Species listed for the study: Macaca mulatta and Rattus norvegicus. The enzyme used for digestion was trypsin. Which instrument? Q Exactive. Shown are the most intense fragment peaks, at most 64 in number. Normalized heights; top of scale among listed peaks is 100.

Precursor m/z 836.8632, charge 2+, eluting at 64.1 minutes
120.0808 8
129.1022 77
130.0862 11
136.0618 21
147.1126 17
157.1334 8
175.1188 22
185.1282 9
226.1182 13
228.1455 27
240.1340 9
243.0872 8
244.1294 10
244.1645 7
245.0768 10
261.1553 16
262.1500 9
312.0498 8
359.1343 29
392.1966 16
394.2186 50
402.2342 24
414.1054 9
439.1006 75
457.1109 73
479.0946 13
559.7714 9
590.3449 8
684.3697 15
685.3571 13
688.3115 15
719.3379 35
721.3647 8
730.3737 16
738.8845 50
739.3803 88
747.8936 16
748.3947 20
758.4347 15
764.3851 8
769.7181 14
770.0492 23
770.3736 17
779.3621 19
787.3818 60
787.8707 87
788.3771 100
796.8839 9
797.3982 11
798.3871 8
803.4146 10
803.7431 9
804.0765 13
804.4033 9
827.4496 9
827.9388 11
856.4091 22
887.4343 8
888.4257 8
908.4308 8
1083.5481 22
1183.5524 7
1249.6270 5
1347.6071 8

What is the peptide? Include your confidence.
RAPS(ph)PVVS(ph)PTEMNK (near certain)

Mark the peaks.
129.10 y(1)-H2O
130.09 y(1)-NH3
147.11 y(1)
228.15 b(2)
244.13 y(2)-NH3
261.16 y(2)
392.20 y(3)
394.22 b(4)-H3PO4
590.34 b(6)-H3PO4
688.31 b(6)
719.34 y(6)
787.38 b(7)
787.87 parent-H3PO4^2
788.38 parent-H3PO4^2 13C
856.41 b(8)-H3PO4
887.43 y(8)-H3PO4
1083.55 y(10)-H3PO4
1183.55 b(11)-H3PO4
1347.61 y(12)-H3PO4

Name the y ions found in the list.
y1, y2, y3 and y6.

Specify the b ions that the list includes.
b2, b6 and b7.

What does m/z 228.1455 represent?
The peak at m/z 228.1455 comes from b(2), that is, the first 2 residues (RA), charge 1+.

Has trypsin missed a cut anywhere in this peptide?
Yes, 1: after R1.